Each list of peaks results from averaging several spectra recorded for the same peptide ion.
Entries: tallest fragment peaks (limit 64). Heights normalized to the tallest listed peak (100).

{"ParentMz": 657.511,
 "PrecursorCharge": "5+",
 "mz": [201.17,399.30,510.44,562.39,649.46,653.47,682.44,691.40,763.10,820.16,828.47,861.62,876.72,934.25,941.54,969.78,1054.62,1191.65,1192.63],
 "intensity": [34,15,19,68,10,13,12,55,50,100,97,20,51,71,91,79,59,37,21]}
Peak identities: y5 = 562.39, y6 = 691.40, y7 = 828.47, y8 = 941.54, y9 = 1054.62, y10 = 1191.65, y13++ = 763.10, y14++ = 820.16, y15++ = 876.72, y16++ = 934.25, y17++ = 969.78, y10 13C = 1192.63
What it could be:
- VDEYITHNM(ox)NLADINDAFHLLHEGGC(cam)LR - 0.90
Modifications: oxidation on M9 and carbamidomethylation on C26; Species: Zea mays; Residues whose order the peaks leave open: V1-L11, D16-F18, G24-R28

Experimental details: The biological source of the sample is Zea mays. The fragments were produced by HCD. Fragment masses are of low resolution, good to about 0.5 m/z.